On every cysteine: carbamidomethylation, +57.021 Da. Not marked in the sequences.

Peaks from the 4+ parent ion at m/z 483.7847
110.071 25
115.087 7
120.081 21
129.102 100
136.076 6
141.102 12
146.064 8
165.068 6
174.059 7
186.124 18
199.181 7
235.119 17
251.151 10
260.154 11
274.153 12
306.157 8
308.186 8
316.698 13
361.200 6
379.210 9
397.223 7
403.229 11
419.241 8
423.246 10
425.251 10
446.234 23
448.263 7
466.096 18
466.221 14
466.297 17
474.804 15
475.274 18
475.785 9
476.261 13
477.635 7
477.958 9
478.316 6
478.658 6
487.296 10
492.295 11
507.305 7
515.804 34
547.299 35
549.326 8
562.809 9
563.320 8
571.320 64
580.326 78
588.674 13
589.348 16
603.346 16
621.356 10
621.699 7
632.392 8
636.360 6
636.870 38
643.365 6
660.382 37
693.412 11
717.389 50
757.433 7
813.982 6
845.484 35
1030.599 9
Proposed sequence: APHLQLIEGKKNSLRVE
Match probability: 99%
Elemental formula: C85H146N26O25 | Precursor error: +7.5 ppm | Share of listed intensity explained: 60% | Bond coverage: 12 of 16 | Protein: Band 4.1-like protein 2 (EPB41L2, O43491) | Protein positions: 602-618 | Species: Homo sapiens | Measured neutral mass: 1931.110 Da | Residues the ladder does not order: A1-P2, S13-L14, R15-E17
Peaks accounted for: 110.07 = imm H, 141.10 = a2, 186.12 = int GK, 235.12 = int PH, 251.15 = int HL, 274.15 = b5²⁺, 306.16 = b3, 379.21 = int HLQ, 403.23 = y3, 419.24 = b4, 423.25 = y7²⁺, 476.26 = int PHLQ, 487.30 = y8²⁺, 492.30 = int HLQL, 515.80 = y9²⁺, 547.30 = b5, 571.32 = y10-H2O²⁺, 580.33 = y10²⁺, 588.67 = y15³⁺, 589.35 = int PHLQL, 603.35 = y5, 632.39 = a6, 636.87 = y11²⁺, 660.38 = b6, 693.41 = y12²⁺, 717.39 = y6, 757.43 = y13²⁺, 813.98 = y14²⁺, 845.48 = y7, 1030.60 = y9

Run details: The sample analysed here came from Homo sapiens. The sample: strain: BT245; material: cells; genotype: H3K27M knockout (mutant H3F3A allele disrupted); health: diffuse midline glioma, H3K27-altered; treatment: untreated; medium: tumour stem medium; extract: HLA class I immunoprecipitation (W6/32). No protease digestion was performed before the peptides were measured. Instrument: Orbitrap Exploris 480 (fragmentation by HCD).